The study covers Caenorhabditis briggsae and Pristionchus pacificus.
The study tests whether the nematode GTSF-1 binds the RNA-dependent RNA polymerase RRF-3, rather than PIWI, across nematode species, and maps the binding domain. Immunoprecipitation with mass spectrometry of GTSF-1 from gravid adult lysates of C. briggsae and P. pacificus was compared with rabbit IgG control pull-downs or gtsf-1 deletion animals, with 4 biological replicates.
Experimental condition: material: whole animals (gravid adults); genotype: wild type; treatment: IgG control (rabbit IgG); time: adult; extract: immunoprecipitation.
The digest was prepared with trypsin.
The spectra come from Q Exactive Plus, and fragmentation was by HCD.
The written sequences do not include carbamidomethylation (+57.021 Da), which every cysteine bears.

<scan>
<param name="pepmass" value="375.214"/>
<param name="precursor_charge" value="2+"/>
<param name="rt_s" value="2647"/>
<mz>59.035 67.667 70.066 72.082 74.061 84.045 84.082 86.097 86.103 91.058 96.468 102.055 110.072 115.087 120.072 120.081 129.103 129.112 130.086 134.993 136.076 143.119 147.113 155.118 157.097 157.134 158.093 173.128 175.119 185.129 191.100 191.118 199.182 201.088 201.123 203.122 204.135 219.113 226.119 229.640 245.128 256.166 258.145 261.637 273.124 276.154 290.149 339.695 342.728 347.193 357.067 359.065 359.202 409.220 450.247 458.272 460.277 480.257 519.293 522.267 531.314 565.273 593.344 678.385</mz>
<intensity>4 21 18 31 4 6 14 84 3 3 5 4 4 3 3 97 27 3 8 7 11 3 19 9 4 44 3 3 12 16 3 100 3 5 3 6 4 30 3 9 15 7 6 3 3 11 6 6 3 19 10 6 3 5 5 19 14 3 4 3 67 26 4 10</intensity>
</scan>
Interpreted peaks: 147.113 -> y1, 276.154 -> y2, 347.193 -> y3, 460.277 -> y4, 531.314 -> y5, 678.385 -> y6, 339.695 -> y6(2+), 219.113 -> b2, 290.149 -> b3, 129.103 -> y1-18, 130.086 -> y1-17, 258.145 -> y2-18, 191.118 -> a2, 157.134 -> int(AL-28), 185.129 -> int(AL), 201.088 -> int(AE), 256.166 -> int(ALA), 84.045 -> imm. E-18, 84.082 -> imm. K-17, 86.097 -> imm. L/I, 102.055 -> imm. E, 120.081 -> imm. F
Peptide candidates:
  AFALAEK (prob. 99%)
Monoisotopic mass: 748.4119 Da; Backbone bonds with an ion: 6 of 6; Precursor neutral mass: 748.413 Da; Residues the ladder does not order: none